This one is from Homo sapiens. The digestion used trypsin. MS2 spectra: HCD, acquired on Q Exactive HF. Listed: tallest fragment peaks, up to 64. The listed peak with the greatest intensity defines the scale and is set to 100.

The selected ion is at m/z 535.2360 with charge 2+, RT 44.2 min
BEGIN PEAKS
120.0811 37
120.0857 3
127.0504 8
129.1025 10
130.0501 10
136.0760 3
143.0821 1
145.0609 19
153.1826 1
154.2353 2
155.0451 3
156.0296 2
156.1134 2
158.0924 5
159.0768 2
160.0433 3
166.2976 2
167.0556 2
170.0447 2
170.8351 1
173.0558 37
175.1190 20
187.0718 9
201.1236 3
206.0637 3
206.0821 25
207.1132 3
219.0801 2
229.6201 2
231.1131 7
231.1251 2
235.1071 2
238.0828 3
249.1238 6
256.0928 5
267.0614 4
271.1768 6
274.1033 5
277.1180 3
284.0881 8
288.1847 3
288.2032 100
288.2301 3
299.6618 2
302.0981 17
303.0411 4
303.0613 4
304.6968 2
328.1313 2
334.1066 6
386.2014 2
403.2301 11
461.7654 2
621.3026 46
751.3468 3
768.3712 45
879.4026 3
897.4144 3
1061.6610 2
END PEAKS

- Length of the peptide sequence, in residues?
  Its length is 9 residues.

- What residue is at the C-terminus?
  It is arginine (R).

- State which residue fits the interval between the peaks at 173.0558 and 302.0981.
  Between the peaks lies a gap of 129.0423, matching glutamate (E), for which the residue mass is 129.0426.

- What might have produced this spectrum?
  DGEFSMDLR [secure]

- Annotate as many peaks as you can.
  288.2032 -> y2, 621.3026 -> y5, 768.3712 -> y6, 173.0558 -> b2, 120.0811 -> immonium F, 175.1190 -> y1, 145.0609 -> a2, 302.0981 -> b3, 403.2301 -> y3, 187.0718 -> int(GE), 284.0881 -> b3-H2O, 271.1768 -> y2-NH3, 334.1066 -> int(SMD), 249.1238 -> int(EF-CO), 158.0924 -> y1-NH3, 274.1033 -> a3, 879.4026 -> y7-H2O, 207.1132 -> int(FS-CO), 155.0451 -> b2-H2O, 277.1180 -> int(EF), 897.4144 -> y7, 751.3468 -> y6-NH3, 159.0768 -> int(GE-CO), 219.0801 -> int(SM), 235.1071 -> int(FS), 386.2014 -> y3-NH3

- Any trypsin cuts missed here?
  No missed sites.